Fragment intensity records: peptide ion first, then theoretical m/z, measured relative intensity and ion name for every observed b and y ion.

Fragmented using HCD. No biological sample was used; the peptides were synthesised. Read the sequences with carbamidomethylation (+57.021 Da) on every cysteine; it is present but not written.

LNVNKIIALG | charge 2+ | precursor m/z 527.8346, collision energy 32
189.123 69 y2
228.134 76 b2
260.160 8 y3
327.203 13 b3
398.258 5 b7 2+
441.246 10 b4
569.341 29 b5
682.425 79 b6
728.466 19 y7
795.509 37 b7
827.535 15 y8
866.546 100 b8

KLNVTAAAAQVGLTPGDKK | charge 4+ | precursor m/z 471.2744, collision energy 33
147.113 10 y1
242.186 3 b2
272.658 19 y5 2+
275.208 29 y2
278.676 4 b5 2+
323.182 7 y6 2+
349.713 6 b7 2+
356.229 14 b3
379.724 1 y7 2+
385.232 7 b8 2+
390.235 2 y3
408.235 9 y8 2+
420.751 5 b9 2+
447.256 7 y4
455.298 28 b4
457.769 10 y9 2+
484.780 2 b10 2+
521.798 4 y10 2+
534.314 1 b11 2+
544.309 100 y5
556.345 11 b5
557.317 17 y11 2+
592.835 12 y12 2+
627.382 39 b6
645.357 29 y6
663.872 7 y14 2+
698.420 28 b7
758.441 7 y7
769.457 23 b8
815.462 54 y8
840.494 7 b9
914.531 26 y9
968.552 5 b10
1042.589 3 y10
1124.642 2 b12

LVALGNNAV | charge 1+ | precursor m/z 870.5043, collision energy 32
189.123 2 y2
213.160 50 b2
284.197 100 b3
303.166 7 y3
397.281 9 b4
417.209 4 y4
454.302 6 b5
474.231 6 y5
568.345 9 b6
587.315 18 y6
658.352 13 y7
682.388 9 b7
753.425 15 b8

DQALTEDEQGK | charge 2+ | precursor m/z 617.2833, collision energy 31
147.113 1 y1
204.134 7 y2
244.093 100 b2
315.130 68 b3
332.193 13 y3
428.214 6 b4
461.235 9 y4
529.262 1 b5
576.262 16 y5
705.305 22 y6
806.353 92 y7
919.437 48 y8
990.474 71 y9

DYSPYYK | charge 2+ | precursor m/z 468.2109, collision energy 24
147.113 6 y1
279.098 35 b2
285.650 4 y4 2+
310.176 15 y2
329.166 3 y5 2+
366.130 7 b3
410.697 1 y6 2+
473.239 7 y3
570.292 47 y4
657.324 100 y5

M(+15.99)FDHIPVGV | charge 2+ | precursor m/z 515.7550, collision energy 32
118.086 24 y1
175.108 55 y2
274.176 3 y3
295.111 3 b2
330.644 9 b5 2+
371.229 13 y4
379.171 11 b6 2+
410.138 4 b3
547.197 60 b4
660.281 100 b5
757.334 10 b6
856.402 19 b7
913.424 8 b8